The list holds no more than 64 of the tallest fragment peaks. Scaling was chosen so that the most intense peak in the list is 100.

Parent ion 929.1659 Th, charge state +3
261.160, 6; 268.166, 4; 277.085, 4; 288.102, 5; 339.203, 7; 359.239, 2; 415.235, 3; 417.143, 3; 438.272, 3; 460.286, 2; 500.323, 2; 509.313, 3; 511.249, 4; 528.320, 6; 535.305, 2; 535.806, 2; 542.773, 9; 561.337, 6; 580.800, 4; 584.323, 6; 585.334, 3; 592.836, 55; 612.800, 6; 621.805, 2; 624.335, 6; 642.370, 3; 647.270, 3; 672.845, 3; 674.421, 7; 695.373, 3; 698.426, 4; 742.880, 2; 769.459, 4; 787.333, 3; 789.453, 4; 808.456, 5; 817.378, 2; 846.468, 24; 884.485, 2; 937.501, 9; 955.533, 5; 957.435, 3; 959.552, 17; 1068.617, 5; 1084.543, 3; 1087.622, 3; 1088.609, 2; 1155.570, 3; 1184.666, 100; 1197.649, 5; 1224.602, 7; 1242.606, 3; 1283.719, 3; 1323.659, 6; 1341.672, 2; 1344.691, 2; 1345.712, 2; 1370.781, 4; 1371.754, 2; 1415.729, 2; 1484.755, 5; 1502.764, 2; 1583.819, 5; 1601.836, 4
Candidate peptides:
1) FLPGIGLADALEM(+15.99)ASVPQLGDITTAIR | very strong
Formula: C124H205N31O39S
Calculated mass: 2784.4732 Da
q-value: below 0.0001
Source protein: 2-oxoisovalerate dehydrogenase complex, E1 component, beta subunit (MXAN_4565, Q1D3P0)
Location: 319-345
Species: Myxococcus xanthus
Measured neutral mass: 2784.476 Da
Fragment ions:
1184.666,y11
592.836,y11^2+
846.468,y8
959.552,y9
937.501,b10-H2O
674.421,y6
339.203,int PQL
624.335,int PQLGDI
528.320,b5
561.337,y5
584.323,y11-NH3^2+
261.160,b2
1484.755,b15-H2O
1583.819,b16-H2O
1197.649,b12
1068.617,b11
955.533,b10
698.426,b7
1601.836,b16
769.459,b8
277.085,int EM(+15.99)
268.166,int LPG
1370.781,y13
789.453,y7
511.249,int PQLGD
642.370,y12^2+
438.272,int VPQL
1283.719,y12
1087.622,y10
585.334,b6
415.235,b4
509.313,int PGIGLA
1415.729,b14
460.286,y4
535.806,y10-NH3^2+
535.305,y10-H2O^2+
1502.764,b15
500.323,a5
884.485,b9
1344.691,b13
359.239,y3

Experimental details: The sample analysed here came from Myxococcus xanthus DK 1622. The sample: strain: DK1622 background; material: cells. enzyme=trypsin. MS/MS on Orbitrap Exploris 480, fragmentation by HCD.